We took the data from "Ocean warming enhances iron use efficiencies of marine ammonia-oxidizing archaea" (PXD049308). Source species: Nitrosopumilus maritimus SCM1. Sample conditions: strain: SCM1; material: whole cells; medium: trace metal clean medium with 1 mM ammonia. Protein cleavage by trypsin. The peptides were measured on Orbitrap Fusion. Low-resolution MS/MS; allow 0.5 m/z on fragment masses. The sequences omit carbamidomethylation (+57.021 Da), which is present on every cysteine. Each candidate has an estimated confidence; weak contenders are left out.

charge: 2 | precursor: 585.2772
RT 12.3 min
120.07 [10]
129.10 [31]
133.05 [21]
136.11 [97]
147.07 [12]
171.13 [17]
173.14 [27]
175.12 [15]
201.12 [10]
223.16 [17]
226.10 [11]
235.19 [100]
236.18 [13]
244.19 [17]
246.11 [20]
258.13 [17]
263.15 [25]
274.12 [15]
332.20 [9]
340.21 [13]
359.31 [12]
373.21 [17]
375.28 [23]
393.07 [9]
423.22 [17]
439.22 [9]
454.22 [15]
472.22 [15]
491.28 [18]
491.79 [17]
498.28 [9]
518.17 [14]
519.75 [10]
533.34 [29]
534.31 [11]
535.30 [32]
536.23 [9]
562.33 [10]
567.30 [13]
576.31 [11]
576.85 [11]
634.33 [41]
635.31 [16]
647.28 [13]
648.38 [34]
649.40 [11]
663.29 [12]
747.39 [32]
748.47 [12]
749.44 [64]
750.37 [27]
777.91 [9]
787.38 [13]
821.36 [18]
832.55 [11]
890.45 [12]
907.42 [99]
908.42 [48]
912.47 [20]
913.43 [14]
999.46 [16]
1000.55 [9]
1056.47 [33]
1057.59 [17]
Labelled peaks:
y1-H2O	129.10
y1	147.07
a2	235.19
y2-NH3	244.19
b2	263.15
y3	375.28
b3	423.22
y7²⁺	454.22
b4-H2O or y4-NH3	518.17
y4	535.30
precursor-H2O²⁺	576.31
y5	634.33
y6	747.39
y6+i	748.47
y7-NH3	890.45
y7	907.42
y7+i	908.42
First choice: YVCLVCNNK (very strong, 99%)
PTMs: only the fixed ones
Backbone bonds with an ion: 6 of 8
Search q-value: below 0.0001
Protein: Uncharacterized protein (Nmar_0716, A9A4C3)
Protein's organism: Nitrosopumilus maritimus
Residues the ladder does not order: Y1-V2